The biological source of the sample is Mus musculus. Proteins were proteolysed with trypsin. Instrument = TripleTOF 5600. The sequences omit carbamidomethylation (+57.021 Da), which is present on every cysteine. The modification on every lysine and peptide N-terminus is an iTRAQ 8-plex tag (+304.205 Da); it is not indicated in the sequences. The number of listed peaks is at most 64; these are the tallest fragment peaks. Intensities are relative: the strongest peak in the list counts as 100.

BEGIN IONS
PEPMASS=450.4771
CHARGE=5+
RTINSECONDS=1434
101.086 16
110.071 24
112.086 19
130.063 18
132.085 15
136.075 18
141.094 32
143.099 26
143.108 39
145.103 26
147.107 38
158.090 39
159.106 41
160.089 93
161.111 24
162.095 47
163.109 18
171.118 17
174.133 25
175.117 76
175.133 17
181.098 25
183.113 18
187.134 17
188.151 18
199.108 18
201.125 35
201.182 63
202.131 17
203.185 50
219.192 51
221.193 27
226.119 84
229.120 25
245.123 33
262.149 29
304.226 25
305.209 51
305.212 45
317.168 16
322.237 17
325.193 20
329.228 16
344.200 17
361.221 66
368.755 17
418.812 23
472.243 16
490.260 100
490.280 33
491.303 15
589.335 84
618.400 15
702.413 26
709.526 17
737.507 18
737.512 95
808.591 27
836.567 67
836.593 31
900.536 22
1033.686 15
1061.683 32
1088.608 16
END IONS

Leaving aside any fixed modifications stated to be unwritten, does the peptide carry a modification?
No modification to report.

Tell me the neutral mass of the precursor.
M = (m/z − 1.00728) × 5 = 2247.349 Da.

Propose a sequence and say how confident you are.
KVPQVSTPTLVEVSR
Confidence: high

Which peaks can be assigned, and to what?
* 112.086 = Imm-R-NH3
* 158.090 = y(1)-NH3
* 175.117 = y(1)
* 245.123 = y(2)-NH3
* 262.149 = y(2)
* 305.212 = intact tag
* 361.221 = y(3)
* 472.243 = y(4)-H2O
* 490.260 = y(4)
* 589.335 = y(5)
* 702.413 = y(6)
* 709.526 = a(1)
* 737.512 = b(1)
* 808.591 = a(2)
* 836.593 = b(2)
* 1061.683 = b(4)
* 1088.608 = y(10)

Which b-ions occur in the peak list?
b1, b2 and b4.